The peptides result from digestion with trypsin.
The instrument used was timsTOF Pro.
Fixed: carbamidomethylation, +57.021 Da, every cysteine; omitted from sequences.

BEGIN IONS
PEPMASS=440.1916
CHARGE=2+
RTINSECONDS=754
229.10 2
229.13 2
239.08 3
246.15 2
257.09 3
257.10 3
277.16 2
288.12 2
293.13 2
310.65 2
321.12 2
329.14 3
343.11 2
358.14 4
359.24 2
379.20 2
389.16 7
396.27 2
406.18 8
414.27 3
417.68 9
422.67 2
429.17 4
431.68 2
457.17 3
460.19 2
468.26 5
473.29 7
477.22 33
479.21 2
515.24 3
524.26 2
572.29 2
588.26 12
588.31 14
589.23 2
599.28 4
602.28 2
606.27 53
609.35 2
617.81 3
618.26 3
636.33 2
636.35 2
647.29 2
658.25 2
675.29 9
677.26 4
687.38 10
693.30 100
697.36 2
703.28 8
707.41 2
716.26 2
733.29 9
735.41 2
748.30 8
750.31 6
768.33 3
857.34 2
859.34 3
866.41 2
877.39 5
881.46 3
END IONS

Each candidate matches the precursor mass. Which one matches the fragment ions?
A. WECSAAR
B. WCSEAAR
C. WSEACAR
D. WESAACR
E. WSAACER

C. Count of matched b and y ions: 2 for A, 2 for B, 5 for C, 3 for D and 2 for E.

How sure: secure, 99%
Fragment ions: 693.30 (y(6)) | 606.27 (y(5)) | 477.22 (y(4)) | 588.26 (y(5)-H2O) | 675.29 (y(6)-H2O) | 406.18 (y(3)) | 389.16 (y(3)-NH3) | 229.13 (y(2)-NH3) | 589.23 (y(5)-NH3) | 288.12 (int(SEA)) | 246.15 (y(2)) | 460.19 (y(4)-NH3) | 431.68 (precursor-NH3 2+)